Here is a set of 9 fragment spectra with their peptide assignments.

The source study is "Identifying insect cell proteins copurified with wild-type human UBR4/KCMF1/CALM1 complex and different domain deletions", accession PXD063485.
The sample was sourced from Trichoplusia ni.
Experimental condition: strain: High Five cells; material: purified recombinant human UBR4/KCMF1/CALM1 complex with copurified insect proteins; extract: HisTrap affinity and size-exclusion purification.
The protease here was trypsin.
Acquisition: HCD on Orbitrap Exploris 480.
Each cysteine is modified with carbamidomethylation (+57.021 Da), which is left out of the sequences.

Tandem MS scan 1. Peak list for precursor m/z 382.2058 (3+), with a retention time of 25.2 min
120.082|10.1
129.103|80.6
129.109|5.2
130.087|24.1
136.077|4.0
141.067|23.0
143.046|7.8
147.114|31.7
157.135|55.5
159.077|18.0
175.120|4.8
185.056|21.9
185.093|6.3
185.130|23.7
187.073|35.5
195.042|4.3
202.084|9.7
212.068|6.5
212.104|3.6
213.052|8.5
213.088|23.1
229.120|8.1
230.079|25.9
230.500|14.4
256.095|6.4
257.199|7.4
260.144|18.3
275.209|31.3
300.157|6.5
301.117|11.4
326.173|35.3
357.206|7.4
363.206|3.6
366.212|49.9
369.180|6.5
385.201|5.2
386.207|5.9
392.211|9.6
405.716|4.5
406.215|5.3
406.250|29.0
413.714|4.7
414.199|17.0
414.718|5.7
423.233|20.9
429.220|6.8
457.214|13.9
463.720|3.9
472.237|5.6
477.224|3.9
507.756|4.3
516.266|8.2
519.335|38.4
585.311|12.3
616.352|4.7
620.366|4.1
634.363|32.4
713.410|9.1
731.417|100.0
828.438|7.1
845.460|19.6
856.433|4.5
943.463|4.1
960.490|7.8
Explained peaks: y1 (147.114) | y2 (275.209) | y3 (406.250) | y4 (519.335) | y5 (634.363) | y6 (731.417) | y6 2+ (366.212) | y7 (845.460) | y7 2+ (423.233) | y8 (960.490) | y9 2+ (516.266) | b2 (185.130) | b3 (300.157) | b4 (414.199) | y1-H2O (129.103) | y1-NH3 (130.087) | y2-H2O (257.199) | y5-H2O (616.352) | y6-H2O (713.410) | y6-H2O 2+ (357.206) | y7-NH3 (828.438) | y7-NH3 2+ (414.718) | y8-NH3 (943.463) | y8-NH3 2+ (472.237) | y9-NH3 2+ (507.756) | a2 (157.135) | a4 (386.207) | internal AD-CO (159.077) | internal PD-CO (185.093) | internal AD (187.073) | internal DN-CO (202.084) | internal NP (212.104) | internal PD (213.088) | internal DL (229.120) | internal DN (230.079) | internal MK (260.144) | internal ADN (301.117) | internal PDL (326.173) | internal PDLM (457.214) | internal PDLMK (585.311)
Ranking:
1. LADNPDLMKK - 0.99
Theoretical neutral mass: 1143.5958 Da
Share of listed intensity explained: 83%
Organism: Trichoplusia ni

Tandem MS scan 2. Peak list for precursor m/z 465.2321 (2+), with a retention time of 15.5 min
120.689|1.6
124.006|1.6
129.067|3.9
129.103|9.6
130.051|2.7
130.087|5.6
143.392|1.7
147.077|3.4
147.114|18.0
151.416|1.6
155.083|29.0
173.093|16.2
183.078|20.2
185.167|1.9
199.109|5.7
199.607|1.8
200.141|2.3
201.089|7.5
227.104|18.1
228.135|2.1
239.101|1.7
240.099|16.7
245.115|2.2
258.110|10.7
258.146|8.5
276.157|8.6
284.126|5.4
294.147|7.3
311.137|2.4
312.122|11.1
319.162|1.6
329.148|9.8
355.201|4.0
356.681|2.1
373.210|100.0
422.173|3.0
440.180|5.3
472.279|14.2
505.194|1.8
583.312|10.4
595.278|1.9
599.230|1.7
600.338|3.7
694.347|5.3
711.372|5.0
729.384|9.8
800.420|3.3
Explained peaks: y1 (147.114) | y2 (276.157) | y3 (373.210) | y4 (472.279) | y5 (600.338) | y6 (729.384) | y7 (800.420) | b2 (201.089) | y1-H2O (129.103) | y1-NH3 (130.087) | y2-H2O (258.146) | y3-H2O (355.201) | y5-NH3 (583.312) | y6-H2O (711.372) | y6-NH3 2+ (356.681) | b2-H2O (183.078) | b3-H2O (312.122) | b4-H2O (440.180) | a2 (173.093) | internal PE-CO (199.109) | internal QV-CO (200.141) | internal PE (227.104) | internal QV (228.135) | internal EQ-H2O (240.099) | internal EQ (258.110) | internal AEQ-H2O (311.137) | internal AEQ (329.148)
Ranking:
1. EAEQVPEK - 0.99
Theoretical neutral mass: 928.4502 Da
Share of listed intensity explained: 80%
Organism: Trichoplusia ni

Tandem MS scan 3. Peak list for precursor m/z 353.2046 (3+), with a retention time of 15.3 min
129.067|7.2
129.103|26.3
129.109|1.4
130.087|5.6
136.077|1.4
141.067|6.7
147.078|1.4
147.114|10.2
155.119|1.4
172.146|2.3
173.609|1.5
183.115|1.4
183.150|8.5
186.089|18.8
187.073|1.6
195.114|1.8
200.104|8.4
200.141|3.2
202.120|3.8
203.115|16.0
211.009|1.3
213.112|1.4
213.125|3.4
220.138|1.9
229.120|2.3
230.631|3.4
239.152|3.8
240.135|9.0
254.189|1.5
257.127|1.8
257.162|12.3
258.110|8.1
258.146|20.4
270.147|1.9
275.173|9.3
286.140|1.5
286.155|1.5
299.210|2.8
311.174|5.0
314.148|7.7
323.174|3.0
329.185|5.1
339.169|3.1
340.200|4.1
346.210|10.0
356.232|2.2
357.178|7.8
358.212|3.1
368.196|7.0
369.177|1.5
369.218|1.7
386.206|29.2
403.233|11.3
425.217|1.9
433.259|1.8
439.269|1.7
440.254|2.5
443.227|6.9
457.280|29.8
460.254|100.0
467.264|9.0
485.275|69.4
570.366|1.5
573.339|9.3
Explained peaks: y1 (147.114) | y2 (275.173) | y3 (346.210) | y3 2+ (173.609) | y4 (403.233) | y4 2+ (202.120) | y5 (460.254) | y5 2+ (230.631) | y6 (573.339) | b2 (200.141) | b3 (257.162) | b4 (386.206) | b5 (485.275) | y1-H2O (129.103) | y1-NH3 (130.087) | y2-NH3 (258.146) | y3-NH3 (329.185) | y5-NH3 (443.227) | b2-NH3 (183.115) | b3-H2O (239.152) | b3-NH3 (240.135) | b4-H2O (368.196) | b4-NH3 (369.177) | b5-H2O (467.264) | a2 (172.146) | a4 (358.212) | a5 (457.280) | internal AG (129.067) | internal GGA (186.089) | internal GE (187.073) | internal AQ (200.104) | internal EV (229.120) | internal GAQ (257.127) | internal AGE (258.110) | internal GEV (286.140) | internal GGAQ (314.148) | internal AGEV (357.178)
Ranking:
1. KAGEVIGGAQK - 0.99
Theoretical neutral mass: 1056.5928 Da
Share of listed intensity explained: 85%
Organism: Trichoplusia ni

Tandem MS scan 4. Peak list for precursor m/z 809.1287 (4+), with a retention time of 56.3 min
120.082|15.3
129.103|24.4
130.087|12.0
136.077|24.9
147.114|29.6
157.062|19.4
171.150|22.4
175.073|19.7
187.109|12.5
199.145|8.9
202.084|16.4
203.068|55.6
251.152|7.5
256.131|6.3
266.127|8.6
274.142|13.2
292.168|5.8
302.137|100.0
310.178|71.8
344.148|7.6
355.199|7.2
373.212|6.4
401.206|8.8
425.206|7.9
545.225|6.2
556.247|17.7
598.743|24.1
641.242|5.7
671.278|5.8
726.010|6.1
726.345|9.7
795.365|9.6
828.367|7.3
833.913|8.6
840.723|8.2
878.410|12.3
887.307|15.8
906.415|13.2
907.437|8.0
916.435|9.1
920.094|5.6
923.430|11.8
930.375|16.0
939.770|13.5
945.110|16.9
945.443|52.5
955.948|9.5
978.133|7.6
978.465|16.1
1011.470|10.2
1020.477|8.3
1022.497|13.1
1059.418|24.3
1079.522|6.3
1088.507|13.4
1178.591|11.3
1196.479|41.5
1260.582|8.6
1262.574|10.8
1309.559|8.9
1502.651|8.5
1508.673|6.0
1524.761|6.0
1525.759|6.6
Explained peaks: y1 (147.114) | y2 (310.178) | y3 (425.206) | y4 (556.247) | y5 (671.278) | y7 (930.375) | y8 (1059.418) | y9 (1196.479) | y9 2+ (598.743) | y10 (1309.559) | y12 (1508.673) | y13 2+ (828.367) | y15 2+ (906.415) | y16 2+ (955.948) | y18 2+ (1088.507) | y18 3+ (726.010) | y24 3+ (945.110) | y25 3+ (978.133) | b2 (203.068) | b3 (302.137) | b4 (401.206) | y1-H2O (129.103) | y1-NH3 (130.087) | y2-H2O (292.168) | y17-NH3 2+ (1011.470) | a2 (175.073) | a3 (274.142) | a4 (373.212) | internal VV-CO (171.150) | internal VS (187.109) | internal VV (199.145) | internal SN (202.084) | internal LH (251.152) | internal HQ (266.127) | internal LDD (344.148) | F immonium (120.082) | Y immonium (136.077) | y18 3+ iso1 (726.345) | y24 3+ iso1 (945.443) | y25 3+ iso1 (978.465)
Ranking:
1. SDVVSNLDDLHQVGVFAQIHEMQDMDYK - 0.99
Theoretical neutral mass: 3232.4805 Da
Share of listed intensity explained: 78%
Organism: Trichoplusia ni

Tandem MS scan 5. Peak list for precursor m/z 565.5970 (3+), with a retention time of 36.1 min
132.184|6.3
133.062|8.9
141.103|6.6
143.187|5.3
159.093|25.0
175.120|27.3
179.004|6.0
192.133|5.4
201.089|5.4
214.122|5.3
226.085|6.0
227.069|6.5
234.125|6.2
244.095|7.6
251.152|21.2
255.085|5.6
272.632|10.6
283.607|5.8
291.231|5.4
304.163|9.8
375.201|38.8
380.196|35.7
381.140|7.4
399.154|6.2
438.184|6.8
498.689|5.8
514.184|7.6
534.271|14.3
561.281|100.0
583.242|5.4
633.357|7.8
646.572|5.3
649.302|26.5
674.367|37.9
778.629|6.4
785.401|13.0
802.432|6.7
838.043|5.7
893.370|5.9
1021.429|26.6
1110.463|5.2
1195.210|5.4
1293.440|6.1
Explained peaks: y1 (175.120) | y2 (304.163) | y3 (375.201) | y4 (561.281) | y5 (674.367) | y6 (802.432) | b2 (251.152) | b3 (380.196) | b5 (534.271) | b6 (649.302) | b8 (893.370) | b9 (1021.429) | y4-NH3 2+ (272.632) | y6-NH3 (785.401) | b8-H2O 2+ (438.184) | internal AE (201.089) | internal DQ (244.095) | internal EPGD (399.154) | internal PGDED (514.184) | W immonium (159.093)
Ranking:
1. LHEPGDEDQLWAER - 0.99
Theoretical neutral mass: 1693.7696 Da
Share of listed intensity explained: 76%
Organism: Trichoplusia ni

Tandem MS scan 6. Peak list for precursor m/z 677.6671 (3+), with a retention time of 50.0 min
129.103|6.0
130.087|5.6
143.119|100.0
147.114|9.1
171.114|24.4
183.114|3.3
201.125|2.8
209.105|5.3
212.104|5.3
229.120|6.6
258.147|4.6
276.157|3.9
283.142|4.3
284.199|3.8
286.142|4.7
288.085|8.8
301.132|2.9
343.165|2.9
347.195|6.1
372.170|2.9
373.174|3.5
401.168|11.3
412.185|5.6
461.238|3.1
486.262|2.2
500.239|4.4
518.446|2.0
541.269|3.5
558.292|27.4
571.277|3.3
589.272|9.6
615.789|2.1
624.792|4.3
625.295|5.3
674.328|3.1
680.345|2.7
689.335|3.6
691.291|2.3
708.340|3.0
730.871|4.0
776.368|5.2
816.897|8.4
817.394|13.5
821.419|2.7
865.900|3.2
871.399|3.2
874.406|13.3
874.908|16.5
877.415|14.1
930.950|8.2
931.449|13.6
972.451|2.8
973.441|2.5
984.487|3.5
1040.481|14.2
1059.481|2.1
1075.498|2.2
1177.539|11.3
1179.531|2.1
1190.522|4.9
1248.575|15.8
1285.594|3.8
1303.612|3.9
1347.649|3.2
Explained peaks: y1 (147.114) | y2 (276.157) | y3 (347.195) | y4 (461.238) | y5 (558.292) | y6 (689.335) | y7 (776.368) | y8 (877.415) | y9 (1040.481) | y10 (1177.539) | y10 2+ (589.272) | y11 (1248.575) | y11 2+ (624.792) | y12 (1347.649) | y12 2+ (674.328) | y13 2+ (730.871) | y15 2+ (816.897) | y16 2+ (874.406) | y17 2+ (930.950) | b2 (171.114) | b3 (284.199) | b6 (571.277) | y1-H2O (129.103) | y1-NH3 (130.087) | y2-H2O (258.147) | y5-NH3 (541.269) | y11-H2O 2+ (615.789) | y16-NH3 2+ (865.900) | a2 (143.119) | internal LD-CO (201.125) | internal AH (209.105) | internal PN (212.104) | internal LD (229.120) | internal PNA (283.142) | internal LDG (286.142) | internal DGD (288.085) | internal HY (301.132) | internal AHY (372.170) | internal LDGD (401.168) | internal PNAE (412.185) | y11 2+ iso1 (625.295) | y15 2+ iso1 (817.394) | y16 2+ iso1 (874.908) | y17 2+ iso1 (931.449)
Ranking:
1. GILDGDLVAHYTSMPNAEK - 0.99
Theoretical neutral mass: 2029.9779 Da
Share of listed intensity explained: 88%
Organism: Trichoplusia ni

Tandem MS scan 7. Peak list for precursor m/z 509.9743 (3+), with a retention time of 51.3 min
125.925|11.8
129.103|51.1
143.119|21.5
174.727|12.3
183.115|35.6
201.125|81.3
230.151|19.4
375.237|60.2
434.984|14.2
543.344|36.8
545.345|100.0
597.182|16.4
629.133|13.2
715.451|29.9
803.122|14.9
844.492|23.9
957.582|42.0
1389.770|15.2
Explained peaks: y3 (375.237) | y5 (545.345) | y7 (715.451) | y8 (844.492) | y9 (957.582) | y10 2+ (543.344) | a2 (201.125) | internal TK (230.151)
Ranking:
1. EVLTKLEGLGISIR - 0.90
Theoretical neutral mass: 1526.9032 Da
Share of listed intensity explained: 66%
Organism: Trichoplusia ni

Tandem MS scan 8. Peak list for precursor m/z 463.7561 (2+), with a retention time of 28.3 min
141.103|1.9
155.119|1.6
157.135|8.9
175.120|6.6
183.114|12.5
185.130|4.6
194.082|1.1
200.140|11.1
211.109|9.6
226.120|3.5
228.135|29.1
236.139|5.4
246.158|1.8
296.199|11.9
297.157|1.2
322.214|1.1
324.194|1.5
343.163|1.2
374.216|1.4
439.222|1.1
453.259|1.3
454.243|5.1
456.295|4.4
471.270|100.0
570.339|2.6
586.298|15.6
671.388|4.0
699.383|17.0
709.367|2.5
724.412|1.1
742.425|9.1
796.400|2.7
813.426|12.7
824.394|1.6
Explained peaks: y1 (175.120) | y2 (246.158) | y3 (374.216) | y4 (471.270) | y4 2+ (236.139) | y5 (586.298) | y6 (699.383) | y7 (813.426) | b2 (228.135) | y4-H2O (453.259) | y4-NH3 (454.243) | y7-NH3 (796.400) | b2-NH3 (211.109) | b3-NH3 (324.194) | b4-NH3 (439.222) | a2 (200.140) | internal PQ (226.120) | internal PQA (297.157) | internal NID (343.163)
Ranking:
1. LNIDPQAR - 0.99
Theoretical neutral mass: 925.4981 Da
Share of listed intensity explained: 77%
Organism: Trichoplusia ni

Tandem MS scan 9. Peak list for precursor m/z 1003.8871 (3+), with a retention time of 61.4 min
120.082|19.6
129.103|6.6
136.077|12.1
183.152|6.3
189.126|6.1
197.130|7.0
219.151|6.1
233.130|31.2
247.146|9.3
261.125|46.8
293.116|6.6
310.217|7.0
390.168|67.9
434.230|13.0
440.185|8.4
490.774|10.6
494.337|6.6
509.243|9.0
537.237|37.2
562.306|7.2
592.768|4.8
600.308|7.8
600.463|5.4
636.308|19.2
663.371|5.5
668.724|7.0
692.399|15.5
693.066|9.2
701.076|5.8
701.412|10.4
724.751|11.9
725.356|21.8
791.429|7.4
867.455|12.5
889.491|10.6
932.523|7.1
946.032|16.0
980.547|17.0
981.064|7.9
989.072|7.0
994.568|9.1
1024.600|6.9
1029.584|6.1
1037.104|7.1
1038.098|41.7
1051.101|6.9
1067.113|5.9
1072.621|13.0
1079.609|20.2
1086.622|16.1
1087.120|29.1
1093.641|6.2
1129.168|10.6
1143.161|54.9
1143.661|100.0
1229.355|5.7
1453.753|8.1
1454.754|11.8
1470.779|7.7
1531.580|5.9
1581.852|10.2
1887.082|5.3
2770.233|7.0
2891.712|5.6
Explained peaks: y2 (189.126) | y6 (725.356) | b6 (562.306) | b9 (867.455) | b9 2+ (434.230) | b10 (980.547) | b10 2+ (490.774) | b11 (1079.609) | b15 (1453.753) | b16 (1581.852) | b16 2+ (791.429) | b18 2+ (889.491) | b19 2+ (946.032) | b21 2+ (1038.098) | b22 2+ (1086.622) | b23 2+ (1143.161) | b21-NH3 2+ (1029.584) | internal PVL (310.217) | internal PYE (390.168) | internal YEF (440.185) | internal PVLLA (494.337) | internal PYEF (537.237) | internal PIPYE (600.308) | internal PYEFV (636.308) | F immonium (120.082) | Y immonium (136.077) | b22 2+ iso1 (1087.120) | b23 2+ iso1 (1143.661) | b15 iso1 (1454.754)
Ranking:
1. [-17.0265]-QPAGPKPAHIVSGTEKPVLLAPIPYEFVA - 0.90
Theoretical neutral mass: 3008.6375 Da
Share of listed intensity explained: 65%
Organism: Trichoplusia ni